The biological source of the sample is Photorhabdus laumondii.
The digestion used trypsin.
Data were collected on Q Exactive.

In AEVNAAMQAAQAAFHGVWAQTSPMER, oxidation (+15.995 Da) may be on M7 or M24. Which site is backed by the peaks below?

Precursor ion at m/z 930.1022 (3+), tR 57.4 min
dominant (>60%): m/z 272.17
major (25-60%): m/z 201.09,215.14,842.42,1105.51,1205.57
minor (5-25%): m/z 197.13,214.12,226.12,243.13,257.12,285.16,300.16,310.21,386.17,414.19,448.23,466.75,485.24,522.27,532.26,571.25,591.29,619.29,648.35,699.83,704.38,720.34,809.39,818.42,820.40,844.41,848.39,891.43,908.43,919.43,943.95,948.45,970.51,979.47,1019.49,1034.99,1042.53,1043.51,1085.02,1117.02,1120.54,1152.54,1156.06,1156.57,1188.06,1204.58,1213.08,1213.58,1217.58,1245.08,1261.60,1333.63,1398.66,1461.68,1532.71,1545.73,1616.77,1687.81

The site turns out to be M7: AEVNAAM[+15.9949]QAAQAAFHGVWAQTSPMER. Supporting ion data: y19^2 at 1043.51, y9 at 1105.51 and y11 at 1261.60. Fit: M7, not M24.

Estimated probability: 99%
Peak labels: 201.09 -> b2; 214.12 -> int. VN; 257.12 -> int. NAA; 285.16 -> int. VNA; 300.16 -> b3; 414.19 -> b4; 485.24 -> b5; 532.26 -> y4; 619.29 -> y5; 699.83 -> y12^2; 720.34 -> y6; 844.41 -> y15^2; 848.39 -> y7; 908.43 -> y16^2; 919.43 -> y8; 943.95 -> y17^2; 979.47 -> y18^2; 1034.99 -> b20^2; 1043.51 -> y19^2; 1085.02 -> y20-CH4SO^2; 1105.51 -> y9; 1117.02 -> y20^2; 1120.54 -> y21-CH4SO^2; 1152.54 -> y21^2; 1156.06 -> y22-CH4SO^2; 1156.57 -> y22-CH4SO^2 isotope; 1188.06 -> y22^2; 1204.58 -> y10; 1213.08 -> y23-CH4SO^2; 1213.58 -> y23-CH4SO^2 isotope; 1245.08 -> y23^2; 1261.60 -> y11; 1398.66 -> y12; 1545.73 -> y13; 1616.77 -> y14; 1687.81 -> y15